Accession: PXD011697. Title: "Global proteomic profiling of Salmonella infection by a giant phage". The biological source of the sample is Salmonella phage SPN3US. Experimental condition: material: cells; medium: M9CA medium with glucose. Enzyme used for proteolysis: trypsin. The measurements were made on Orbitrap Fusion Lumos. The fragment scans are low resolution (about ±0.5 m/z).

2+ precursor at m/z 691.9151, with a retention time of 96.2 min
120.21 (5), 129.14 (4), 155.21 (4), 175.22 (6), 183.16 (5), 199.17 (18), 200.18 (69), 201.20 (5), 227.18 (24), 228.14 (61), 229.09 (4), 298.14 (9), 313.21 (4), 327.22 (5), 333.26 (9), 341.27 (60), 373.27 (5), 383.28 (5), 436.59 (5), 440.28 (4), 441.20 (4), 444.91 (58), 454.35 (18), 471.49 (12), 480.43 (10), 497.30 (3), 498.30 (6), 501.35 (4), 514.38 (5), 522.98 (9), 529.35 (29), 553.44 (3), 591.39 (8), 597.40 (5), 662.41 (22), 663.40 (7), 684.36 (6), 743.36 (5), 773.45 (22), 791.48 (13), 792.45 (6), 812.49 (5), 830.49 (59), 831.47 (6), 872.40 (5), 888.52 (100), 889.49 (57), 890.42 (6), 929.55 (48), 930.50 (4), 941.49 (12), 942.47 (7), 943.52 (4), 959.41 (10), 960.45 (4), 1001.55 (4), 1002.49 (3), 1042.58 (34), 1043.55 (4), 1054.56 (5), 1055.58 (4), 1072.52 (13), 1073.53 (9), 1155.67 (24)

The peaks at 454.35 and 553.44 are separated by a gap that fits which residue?
The residue matching the gap of 99.09 is valine (V), residue mass 99.07.

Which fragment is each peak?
{"333.26": "y2 +WK", "529.35": "y4 +PV", "773.45": "y6 +PF", "830.49": "y7 +G", "929.55": "y8 +V", "1042.58": "y9 +I", "1155.67": "y10 +I", "228.14": "b2 +NI", "341.27": "b3 +I", "454.35": "b4 +I", "553.44": "b5 +V", "129.14": "y1-H2O", "812.49": "y7-H2O", "200.18": "a2", "313.21": "a3", "120.21": "imm(F)", "831.47": "y7 isotope", "930.50": "y8 isotope", "1043.55": "y9 isotope"}

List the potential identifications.
NIIIVGPFPVWK 0.99